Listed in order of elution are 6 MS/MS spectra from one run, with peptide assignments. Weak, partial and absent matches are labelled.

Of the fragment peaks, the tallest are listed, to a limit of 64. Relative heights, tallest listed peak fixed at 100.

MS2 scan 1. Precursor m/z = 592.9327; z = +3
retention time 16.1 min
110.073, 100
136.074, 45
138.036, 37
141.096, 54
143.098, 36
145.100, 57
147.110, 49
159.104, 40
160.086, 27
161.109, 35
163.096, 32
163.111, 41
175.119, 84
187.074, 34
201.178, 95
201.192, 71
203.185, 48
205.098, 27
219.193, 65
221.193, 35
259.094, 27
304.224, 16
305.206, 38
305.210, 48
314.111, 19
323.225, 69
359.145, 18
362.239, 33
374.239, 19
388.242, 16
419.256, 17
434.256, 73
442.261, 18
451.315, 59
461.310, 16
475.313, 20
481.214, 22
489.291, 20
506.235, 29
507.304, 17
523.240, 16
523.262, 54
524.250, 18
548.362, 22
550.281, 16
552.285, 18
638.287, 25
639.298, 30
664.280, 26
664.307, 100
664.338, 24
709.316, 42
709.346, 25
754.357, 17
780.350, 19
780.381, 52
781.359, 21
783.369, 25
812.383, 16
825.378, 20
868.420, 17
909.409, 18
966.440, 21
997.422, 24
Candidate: (+304.21)-EN(+0.98)DFGEAADNFSR (95%)
Modifications: an iTRAQ 8-plex tag on the N-terminus and deamidation on N2; Bonds covered: 9 of 12; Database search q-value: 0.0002; Neutral mass: 1775.776 Da
Peak labels:
664.307 b3
175.119 y1
434.256 b1
523.262 y4
305.210 whole tag
709.316 y6
506.235 y4-NH3
638.287 y5
966.440 y9
780.350 y7
909.409 y8

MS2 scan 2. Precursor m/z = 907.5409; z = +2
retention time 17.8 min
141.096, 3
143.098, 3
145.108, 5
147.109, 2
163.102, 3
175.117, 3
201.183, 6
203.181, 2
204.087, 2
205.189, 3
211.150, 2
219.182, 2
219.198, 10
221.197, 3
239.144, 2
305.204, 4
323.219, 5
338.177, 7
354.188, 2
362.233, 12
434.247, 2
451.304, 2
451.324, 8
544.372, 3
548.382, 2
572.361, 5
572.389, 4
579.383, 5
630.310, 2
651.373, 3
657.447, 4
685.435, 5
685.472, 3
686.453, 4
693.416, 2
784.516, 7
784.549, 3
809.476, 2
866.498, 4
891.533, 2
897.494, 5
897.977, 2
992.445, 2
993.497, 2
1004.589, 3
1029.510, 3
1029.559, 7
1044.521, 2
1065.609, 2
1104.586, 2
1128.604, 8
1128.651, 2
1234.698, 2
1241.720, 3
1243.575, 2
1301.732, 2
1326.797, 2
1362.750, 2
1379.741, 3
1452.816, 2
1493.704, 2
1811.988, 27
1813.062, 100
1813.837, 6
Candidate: (+304.21)-GPLIVYGTEGAK(+304.21) isolated at M+1 (99%)
Modifications: an iTRAQ 8-plex tag on the N-terminus and an iTRAQ 8-plex tag on K12; Bonds covered: 8 of 11; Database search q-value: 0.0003; Neutral mass: 1813.067 Da (M+1 peak)
Peak labels:
1813.062 p
362.233 b1
451.324 y1
1128.604 y8
784.516 b5
1029.559 y7
572.361 b3
579.383 y3
866.498 y6
544.372 a3
1004.589 b7
1241.720 y9
809.476 y5
1234.698 b9
1362.750 b11

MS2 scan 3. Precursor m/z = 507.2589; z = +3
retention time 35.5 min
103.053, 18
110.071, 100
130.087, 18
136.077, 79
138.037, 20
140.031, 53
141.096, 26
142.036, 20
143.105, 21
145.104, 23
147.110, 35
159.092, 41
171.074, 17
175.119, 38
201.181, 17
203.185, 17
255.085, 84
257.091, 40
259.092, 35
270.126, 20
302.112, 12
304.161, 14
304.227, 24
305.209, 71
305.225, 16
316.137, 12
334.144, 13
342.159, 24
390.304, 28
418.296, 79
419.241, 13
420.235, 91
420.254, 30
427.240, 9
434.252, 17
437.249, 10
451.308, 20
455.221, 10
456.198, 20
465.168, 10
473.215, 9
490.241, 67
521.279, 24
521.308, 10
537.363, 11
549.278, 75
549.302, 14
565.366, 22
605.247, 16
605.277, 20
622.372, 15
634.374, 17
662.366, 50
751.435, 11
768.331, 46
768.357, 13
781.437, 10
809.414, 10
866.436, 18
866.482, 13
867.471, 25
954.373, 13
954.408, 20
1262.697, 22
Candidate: (+304.21)-LFGEYDWER isolated at M+1 (99%)
Modifications: an iTRAQ 8-plex tag on the N-terminus; Bonds covered: 7 of 8; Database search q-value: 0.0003; Neutral mass: 1518.755 Da (M+1 peak)
Peak labels:
418.296 b1
136.077 Imm-Y
490.241 y3
768.331 y5
159.092 Imm-W
175.119 y1
390.304 a1
565.366 b2
605.277 y4
954.408 y7
304.161 y2
537.363 a2
751.435 b4
473.215 y3-NH3

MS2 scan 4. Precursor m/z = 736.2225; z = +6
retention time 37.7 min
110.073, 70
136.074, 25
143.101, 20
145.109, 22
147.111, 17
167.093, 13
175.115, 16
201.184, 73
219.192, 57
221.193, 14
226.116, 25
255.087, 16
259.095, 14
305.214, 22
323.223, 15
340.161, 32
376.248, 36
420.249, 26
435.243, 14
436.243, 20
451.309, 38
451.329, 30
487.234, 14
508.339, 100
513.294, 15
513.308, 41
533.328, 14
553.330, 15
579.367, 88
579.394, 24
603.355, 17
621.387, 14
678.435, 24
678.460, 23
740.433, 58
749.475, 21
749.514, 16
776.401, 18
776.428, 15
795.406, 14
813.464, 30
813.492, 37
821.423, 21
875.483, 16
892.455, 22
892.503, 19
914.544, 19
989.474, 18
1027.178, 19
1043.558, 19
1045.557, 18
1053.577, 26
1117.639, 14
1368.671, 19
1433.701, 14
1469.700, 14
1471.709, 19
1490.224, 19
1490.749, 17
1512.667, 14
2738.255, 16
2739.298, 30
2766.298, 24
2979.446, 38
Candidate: (+304.21)-AHVQVVDSN(+0.98)GDRVFDEELQEGHVLVVPQNFAVAGK(+304.21) (60%)
Neutral mass: 4411.291 Da
Peak labels:
508.339 y2
579.367 y3
110.073 Imm-H
740.433 b4
513.308 b2
2979.446 b24
451.309 y1
376.248 b1
1053.577 b7
420.249 b5^2
678.435 y4
749.475 y5
1490.224 b24^2
1433.701 b23^2

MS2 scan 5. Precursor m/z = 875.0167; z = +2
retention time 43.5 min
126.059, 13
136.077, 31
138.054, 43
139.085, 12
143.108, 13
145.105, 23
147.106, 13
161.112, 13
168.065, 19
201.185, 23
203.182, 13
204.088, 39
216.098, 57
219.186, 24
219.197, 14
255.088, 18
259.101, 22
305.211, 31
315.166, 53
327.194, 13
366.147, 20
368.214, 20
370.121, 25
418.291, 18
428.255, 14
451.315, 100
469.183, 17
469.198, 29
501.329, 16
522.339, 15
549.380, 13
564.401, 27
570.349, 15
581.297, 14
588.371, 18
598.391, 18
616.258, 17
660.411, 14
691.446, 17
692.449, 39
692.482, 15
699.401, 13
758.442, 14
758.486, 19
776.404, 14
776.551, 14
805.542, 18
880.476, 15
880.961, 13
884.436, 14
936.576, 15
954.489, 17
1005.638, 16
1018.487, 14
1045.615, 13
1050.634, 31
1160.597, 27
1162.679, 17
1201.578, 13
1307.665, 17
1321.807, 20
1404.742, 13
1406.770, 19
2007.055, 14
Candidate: TNVIGTLNMLGLAK(+304.21) (95%)
Modifications: an iTRAQ 8-plex tag on K14; Bonds covered: 8 of 13; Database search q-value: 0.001; Neutral mass: 1748.019 Da
Peak labels:
451.315 y1
216.098 b2
315.166 b3
692.449 y4
305.211 whole tag
1050.634 y7
1321.807 y10
805.542 y5
936.576 y6
428.255 b4
699.401 b7

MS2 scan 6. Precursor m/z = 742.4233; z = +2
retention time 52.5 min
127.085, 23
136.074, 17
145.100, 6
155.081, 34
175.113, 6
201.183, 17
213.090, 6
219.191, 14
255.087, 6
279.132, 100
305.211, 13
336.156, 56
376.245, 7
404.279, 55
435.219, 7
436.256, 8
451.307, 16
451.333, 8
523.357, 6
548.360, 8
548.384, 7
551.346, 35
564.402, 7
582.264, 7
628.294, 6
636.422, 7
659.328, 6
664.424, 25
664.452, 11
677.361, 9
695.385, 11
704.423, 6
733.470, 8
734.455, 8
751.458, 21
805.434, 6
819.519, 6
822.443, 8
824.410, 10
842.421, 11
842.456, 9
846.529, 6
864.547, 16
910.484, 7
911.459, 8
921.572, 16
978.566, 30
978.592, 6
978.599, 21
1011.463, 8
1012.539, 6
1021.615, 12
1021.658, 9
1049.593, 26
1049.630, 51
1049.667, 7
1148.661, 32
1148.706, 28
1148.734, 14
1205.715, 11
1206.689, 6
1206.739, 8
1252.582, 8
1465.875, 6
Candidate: (+304.21)-VFLSLGGAVGPY (99%)
Modifications: an iTRAQ 8-plex tag on the N-terminus; Bonds covered: 10 of 11; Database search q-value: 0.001; Protein match: Acidic endochitinase (DS421_19g668200, A0A6B9VCC1); Neutral mass: 1482.832 Da
Peak labels:
279.132 y2
336.156 y3
404.279 b1
1049.630 b8
551.346 b2
155.081 internal GP
1148.706 b9
664.424 b3
127.085 internal GP-CO
751.458 b4
136.074 Imm-Y
864.547 b5
921.572 b6
305.211 whole tag
1205.715 b10
733.470 b4-H2O
435.219 y4
846.529 b5-H2O
978.592 b7
523.357 a2

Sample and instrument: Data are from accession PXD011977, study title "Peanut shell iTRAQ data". The specimen is from Arachis hypogaea. Conditions of this sample: run type: fraction series; material: shell; extract: high-pH reversed-phase peptide fraction; itraq channels: mixed treatment conditions. Digested with trypsin. The instrument was TripleTOF 5600.